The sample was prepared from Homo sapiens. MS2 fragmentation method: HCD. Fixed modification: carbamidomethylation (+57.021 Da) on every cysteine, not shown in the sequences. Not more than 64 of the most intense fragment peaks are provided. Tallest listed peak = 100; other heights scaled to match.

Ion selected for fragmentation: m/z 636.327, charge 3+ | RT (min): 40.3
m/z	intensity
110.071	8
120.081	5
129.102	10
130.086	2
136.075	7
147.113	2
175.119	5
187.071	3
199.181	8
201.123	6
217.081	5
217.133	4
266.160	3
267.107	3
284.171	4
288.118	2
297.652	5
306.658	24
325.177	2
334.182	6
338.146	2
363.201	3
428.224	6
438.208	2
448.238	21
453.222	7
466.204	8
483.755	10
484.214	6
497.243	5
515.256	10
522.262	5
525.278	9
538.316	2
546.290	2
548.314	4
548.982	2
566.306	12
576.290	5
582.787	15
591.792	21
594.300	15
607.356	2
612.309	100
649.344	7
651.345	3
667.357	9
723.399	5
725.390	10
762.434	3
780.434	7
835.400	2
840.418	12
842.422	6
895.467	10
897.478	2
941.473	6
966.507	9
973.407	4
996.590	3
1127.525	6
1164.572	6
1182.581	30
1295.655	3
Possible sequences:
  PFAHLTIN[+0.9840]ATDIPSGSHK (confidence 0.99)
Share of listed intensity explained: 84% | Cleavages seen: 13 of 17 | Protein match: Tumor necrosis factor ligand superfamily member 11 (TNFSF11, O14788) | Location: 164-181 | Precursor neutral mass: 1905.959 Da | Order not fixed by the main ion series: P1-H4, G15-S16
Fragment assignments: 110.07 -> imm H | 120.08 -> imm F | 129.10 -> y1-H2O | 130.09 -> y1-NH3 | 147.11 -> y1 | 187.07 -> int. N[+0.9840]A | 217.08 -> int. TD | 217.13 -> a2 | 266.16 -> y2-H2O | 284.17 -> y2 | 288.12 -> int. N[+0.9840]AT | 297.65 -> y6-H2O 2+ | 306.66 -> y6 2+ | 325.18 -> b6-H2O 2+ | 334.18 -> b6 2+ | 363.20 -> y7 2+ | 428.22 -> y4 | 448.24 -> b8 2+ | 453.22 -> b4 | 466.20 -> int. PSGSH | 483.76 -> b9 2+ | 497.24 -> y5-H2O | 515.26 -> y5 | 525.28 -> b10-H2O 2+ | 538.32 -> a5 | 566.31 -> b5 | 582.79 -> b11-H2O 2+ | 591.79 -> b11 2+ | 594.30 -> y6-H2O | 612.31 -> y6 | 649.34 -> b6-H2O | 667.36 -> b6 | 725.39 -> y7 | 762.43 -> b7-H2O | 780.43 -> b7 | 840.42 -> y8 | 895.47 -> b8 | 941.47 -> y9 | 966.51 -> b9 | 1127.53 -> y11 | 1164.57 -> b11-H2O | 1182.58 -> b11 | 1295.66 -> b12